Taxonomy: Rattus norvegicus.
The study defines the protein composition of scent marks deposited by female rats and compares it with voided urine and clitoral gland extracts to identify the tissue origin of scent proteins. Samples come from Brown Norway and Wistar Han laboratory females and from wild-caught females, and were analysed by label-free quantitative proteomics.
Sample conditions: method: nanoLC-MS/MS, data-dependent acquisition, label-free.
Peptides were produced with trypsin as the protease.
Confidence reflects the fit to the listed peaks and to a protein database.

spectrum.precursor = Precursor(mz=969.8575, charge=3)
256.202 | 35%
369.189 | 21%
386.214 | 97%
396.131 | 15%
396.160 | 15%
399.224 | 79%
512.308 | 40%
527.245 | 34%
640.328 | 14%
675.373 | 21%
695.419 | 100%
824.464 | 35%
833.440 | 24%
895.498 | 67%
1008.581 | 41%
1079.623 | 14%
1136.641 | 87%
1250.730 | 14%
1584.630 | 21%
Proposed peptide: (cam)-LLDLYGTPSNIDIWLGAIAEPLVPGGR
Probability correct: 40%
Other contenders: something unlisted (confidence 60%)
Neutral mass: 2906.551 Da
Fragment annotation: 256.202 [a2] | 369.189 [y4-NH3] | 386.214 [y4] | 399.224 [b3] | 512.308 [b4] | 527.245 [int PSNID] | 640.328 [int PSNIDI] | 675.373 [b5] | 695.419 [y7] | 824.464 [y8] | 833.440 [b7] | 895.498 [y9] | 1008.581 [y10] | 1079.623 [y11] | 1136.641 [y12]